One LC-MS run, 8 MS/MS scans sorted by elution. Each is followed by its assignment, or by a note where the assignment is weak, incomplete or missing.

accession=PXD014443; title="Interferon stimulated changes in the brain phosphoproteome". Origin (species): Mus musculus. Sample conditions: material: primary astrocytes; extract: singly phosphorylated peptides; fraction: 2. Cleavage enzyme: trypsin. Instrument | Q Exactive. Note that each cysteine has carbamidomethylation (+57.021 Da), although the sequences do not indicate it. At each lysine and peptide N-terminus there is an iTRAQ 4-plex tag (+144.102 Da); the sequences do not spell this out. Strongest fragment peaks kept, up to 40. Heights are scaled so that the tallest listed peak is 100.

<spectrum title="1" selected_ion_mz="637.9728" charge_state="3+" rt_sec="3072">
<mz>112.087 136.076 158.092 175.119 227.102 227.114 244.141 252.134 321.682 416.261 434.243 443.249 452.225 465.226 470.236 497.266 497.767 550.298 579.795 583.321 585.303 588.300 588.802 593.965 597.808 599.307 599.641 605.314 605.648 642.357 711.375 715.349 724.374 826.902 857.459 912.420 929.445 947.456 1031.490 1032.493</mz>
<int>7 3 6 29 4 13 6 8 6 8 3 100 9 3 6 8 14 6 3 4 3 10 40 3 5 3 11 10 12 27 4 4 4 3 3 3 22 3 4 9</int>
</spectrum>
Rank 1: T[+79.9663]ESRDVDSRPEIQR
How sure: uncertain, 50%
Also possible: TES[+79.9663]RDVDSRPEIQR (outside chance, 35%)
The doubt is over which residue is modified.
Peak assignments for the first candidate:
175.119  y1
416.261  y3
642.357  y5
321.682  y5++
443.249  y7++
550.298  y9++
158.092  y1-NH3
434.243  y7-H2O++
715.349  b5-H3PO4
929.445  b7-H3PO4
465.226  b7-H3PO4++
605.314  prec-H3PO4+++
227.102  internal-PE
244.141  internal-SR
470.236  internal-SRPE
112.087  immonium R-NH3
605.648  prec-H3PO4+++ isotope

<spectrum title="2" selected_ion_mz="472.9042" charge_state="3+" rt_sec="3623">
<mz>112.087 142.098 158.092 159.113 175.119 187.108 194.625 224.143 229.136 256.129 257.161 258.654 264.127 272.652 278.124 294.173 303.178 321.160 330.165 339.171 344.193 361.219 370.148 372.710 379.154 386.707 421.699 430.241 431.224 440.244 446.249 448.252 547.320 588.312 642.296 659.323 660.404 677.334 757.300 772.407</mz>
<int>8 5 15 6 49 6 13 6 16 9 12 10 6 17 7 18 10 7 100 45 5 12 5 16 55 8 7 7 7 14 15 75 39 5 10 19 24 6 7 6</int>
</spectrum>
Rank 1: SRS[+79.9663]SDIVSSVR
How sure: probable, 90%
Mods: phosphorylation on S3 | Explained intensity: 75% | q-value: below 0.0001
Peak assignments:
175.119  y1
361.219  y3
448.252  y4
547.320  y5
660.404  y6
194.625  b2++
278.124  b3++
757.300  b5
379.154  b5++
158.092  y1-NH3
257.161  y2-NH3
344.193  y3-NH3
430.241  y4-H2O
431.224  y4-NH3
229.136  b3-H3PO4++
272.652  b4-H3PO4++
659.323  b5-H3PO4
330.165  b5-H3PO4++
370.148  b5-H2O++
772.407  b6-H3PO4
386.707  b6-H3PO4++
440.244  prec-H3PO4+++
159.113  internal-VS-CO
187.108  internal-VS
112.087  immonium R-NH3

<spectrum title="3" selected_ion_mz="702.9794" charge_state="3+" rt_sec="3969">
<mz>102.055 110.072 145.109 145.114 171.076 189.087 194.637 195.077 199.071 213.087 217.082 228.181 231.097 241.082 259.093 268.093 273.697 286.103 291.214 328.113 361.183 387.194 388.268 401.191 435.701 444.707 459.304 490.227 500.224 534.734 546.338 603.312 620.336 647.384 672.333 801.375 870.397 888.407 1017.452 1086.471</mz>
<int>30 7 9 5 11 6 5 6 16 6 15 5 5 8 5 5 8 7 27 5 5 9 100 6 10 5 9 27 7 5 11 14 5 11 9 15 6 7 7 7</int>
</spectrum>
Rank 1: SEEIS[+79.9663]ESESEETSAPK
How sure: probable, 95%
Mods: phosphorylation on S5 | Explained intensity: 77% | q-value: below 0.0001
Peak assignments:
291.214  y1
388.268  y2
194.637  y2++
459.304  y3
546.338  y4
647.384  y5
361.183  b2
490.227  b3
603.312  b4
672.333  b5-H3PO4
801.375  b6-H3PO4
888.407  b7-H3PO4
1017.452  b8-H3PO4
171.076  internal-TS-H2O
189.087  internal-TS
199.071  internal-ES-H2O
213.087  internal-ET-H2O
217.082  internal-ES
231.097  internal-ET
241.082  internal-EE-H2O
259.093  internal-EE
102.055  immonium E
145.109  intact tag

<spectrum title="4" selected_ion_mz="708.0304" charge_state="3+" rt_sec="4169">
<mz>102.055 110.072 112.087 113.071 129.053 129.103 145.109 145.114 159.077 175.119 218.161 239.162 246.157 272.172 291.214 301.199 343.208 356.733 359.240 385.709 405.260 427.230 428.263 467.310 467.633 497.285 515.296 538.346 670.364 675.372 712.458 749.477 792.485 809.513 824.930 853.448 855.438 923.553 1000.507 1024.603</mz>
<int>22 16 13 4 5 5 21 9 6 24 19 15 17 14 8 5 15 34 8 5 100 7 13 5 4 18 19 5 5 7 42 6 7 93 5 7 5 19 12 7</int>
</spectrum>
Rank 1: TLS[+79.9663]SPTGTETNPPKAPR
How sure: favoured, 65%
Also possible: TLSS[+79.9663]PTGTETNPPKAPR (outside chance, 30%)
The doubt is over which residue is modified.
Peak assignments for the first candidate:
175.119  y1
272.172  y2
343.208  y3
712.458  y5
356.733  y5++
809.513  y6
405.260  y6++
923.553  y7
1024.603  y8
246.157  b1
359.240  b2
792.485  y6-NH3
428.263  b3-H3PO4
515.296  b4-H3PO4
1000.507  b9-H3PO4
218.161  a1
675.372  prec-H3PO4+++
159.077  internal-TG
467.310  internal-PPK
538.346  internal-PPKA
102.055  immonium E
112.087  immonium R-NH3
145.109  intact tag

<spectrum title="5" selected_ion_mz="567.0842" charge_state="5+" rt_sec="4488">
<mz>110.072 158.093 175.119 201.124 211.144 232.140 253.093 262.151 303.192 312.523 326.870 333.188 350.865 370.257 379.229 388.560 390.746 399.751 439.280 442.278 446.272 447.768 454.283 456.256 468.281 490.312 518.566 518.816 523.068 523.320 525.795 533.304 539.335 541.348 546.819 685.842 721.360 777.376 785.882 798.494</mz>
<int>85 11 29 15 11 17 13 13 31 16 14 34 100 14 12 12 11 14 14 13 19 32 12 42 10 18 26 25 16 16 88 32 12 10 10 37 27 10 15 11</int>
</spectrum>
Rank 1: RPVVTTHDLEAPSRANS[+79.9663]QDSLASR
How sure: uncertain, 50%
Also possible: RPVVTTHDLEAPS[+79.9663]RANSQDSLASR (uncertain, 40%)
The doubt is over which residue is modified.
Peak assignments for the first candidate:
175.119  y1
262.151  y2
333.188  y3
446.272  y4
533.304  y5
798.494  b6
399.751  b6++
468.281  b7++
312.523  b7+++
525.795  b8++
350.865  b8+++
388.560  b9+++
158.093  y1-NH3
685.842  y13-H3PO4++
721.360  y14-H3PO4++
785.882  y15-H3PO4++
390.746  b6-H2O++
201.124  internal-VT
253.093  internal-HD
110.072  immonium H

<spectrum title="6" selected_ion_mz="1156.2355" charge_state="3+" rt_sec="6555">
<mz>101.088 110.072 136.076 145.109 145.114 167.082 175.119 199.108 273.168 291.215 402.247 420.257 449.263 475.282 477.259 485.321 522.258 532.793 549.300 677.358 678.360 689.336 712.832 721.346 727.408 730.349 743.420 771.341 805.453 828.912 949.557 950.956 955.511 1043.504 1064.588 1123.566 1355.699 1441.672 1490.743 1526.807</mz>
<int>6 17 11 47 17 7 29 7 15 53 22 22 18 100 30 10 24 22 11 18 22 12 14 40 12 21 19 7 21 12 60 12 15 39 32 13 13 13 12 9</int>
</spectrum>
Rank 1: QGFPDRES[+79.9663]PVSDLTSTGLYQDKQEEK
How sure: secure, 98%
Mods: phosphorylation on S8 | Explained intensity: 75% | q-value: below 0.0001
Peak assignments:
291.215  y1
420.257  y2
549.300  y3
677.358  y4
949.557  y5
475.282  y5++
1064.588  y6
532.793  y6++
1355.699  y8
678.360  y8++
273.168  b1
477.259  b3
689.336  b5
402.247  y2-H2O
955.511  y14-H2O++
1043.504  b8-H3PO4
522.258  b8-H3PO4++
1441.672  b12-H3PO4
721.346  b12-H3PO4++
950.956  b17-H3PO4++
449.263  a3
1123.566  prec-H3PO4+++
136.076  immonium Y
145.109  intact tag

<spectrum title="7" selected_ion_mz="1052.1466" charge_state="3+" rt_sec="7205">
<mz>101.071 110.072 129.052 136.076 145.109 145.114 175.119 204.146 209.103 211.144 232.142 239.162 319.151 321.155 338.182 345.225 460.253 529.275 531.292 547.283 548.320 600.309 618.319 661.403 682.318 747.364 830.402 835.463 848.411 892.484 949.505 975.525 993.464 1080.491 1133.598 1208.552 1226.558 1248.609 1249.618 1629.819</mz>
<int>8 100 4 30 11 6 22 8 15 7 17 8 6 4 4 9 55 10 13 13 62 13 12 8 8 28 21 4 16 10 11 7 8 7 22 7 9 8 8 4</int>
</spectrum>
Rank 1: SLDSAETYSQHAQSLDGT[+79.9663]M[+15.9949]GSSIPLYR
How sure: uncertain, 50%
Also possible: SLDSAETYSQHAQS[+79.9663]LDGTM[+15.9949]GSSIPLYR (uncertain, 40%)
The doubt is over which residue is modified.
Peak assignments for the first candidate:
175.119  y1
338.182  y2
548.320  y4
661.403  y5
835.463  y7
892.484  y8
232.142  b1
345.225  b2
460.253  b3
547.283  b4
618.319  b5
747.364  b6
848.411  b7
1226.558  b10
682.318  b11++
321.155  y2-NH3
531.292  y4-NH3
975.525  y9-CH4SO
529.275  b4-H2O
600.309  b5-H2O
830.402  b7-H2O
993.464  b8-H2O
1080.491  b9-H2O
1208.552  b10-H2O
204.146  a1
209.103  internal-HA
211.144  internal-IP
101.071  immonium Q
110.072  immonium H
136.076  immonium Y
145.109  intact tag

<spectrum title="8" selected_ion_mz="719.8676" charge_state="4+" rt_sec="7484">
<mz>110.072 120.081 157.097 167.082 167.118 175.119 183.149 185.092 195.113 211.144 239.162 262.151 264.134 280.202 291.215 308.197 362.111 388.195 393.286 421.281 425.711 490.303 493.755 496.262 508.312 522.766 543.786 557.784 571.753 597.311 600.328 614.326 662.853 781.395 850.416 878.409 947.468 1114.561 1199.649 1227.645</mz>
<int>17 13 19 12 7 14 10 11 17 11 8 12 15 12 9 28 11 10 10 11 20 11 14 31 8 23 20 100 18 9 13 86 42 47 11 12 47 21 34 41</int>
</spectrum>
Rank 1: QDLRAEEQLPPLLSPPS[+79.9663]PSTPHSR
How sure: secure, 98%
Mods: phosphorylation on S17 | Explained intensity: 86% | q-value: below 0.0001
Peak assignments:
175.119  y1
262.151  y2
496.262  y4
597.311  y5
781.395  y7
571.753  y10++
388.195  b2
493.755  b7++
1114.561  b8
557.784  b8++
1227.645  b9
614.326  b9++
662.853  b10++
850.416  y8-H3PO4
425.711  y8-H3PO4++
947.468  y9-H3PO4
522.766  y10-H3PO4++
1199.649  a9
157.097  internal-SP-CO
167.082  internal-SP-H2O
167.118  internal-PP-CO
183.149  internal-LP-CO
185.092  internal-SP
195.113  internal-PP
211.144  internal-LP
308.197  internal-LPP
362.111  internal-PPS[+79.9663]
421.281  internal-LPPL
508.312  internal-PPLLS
110.072  immonium H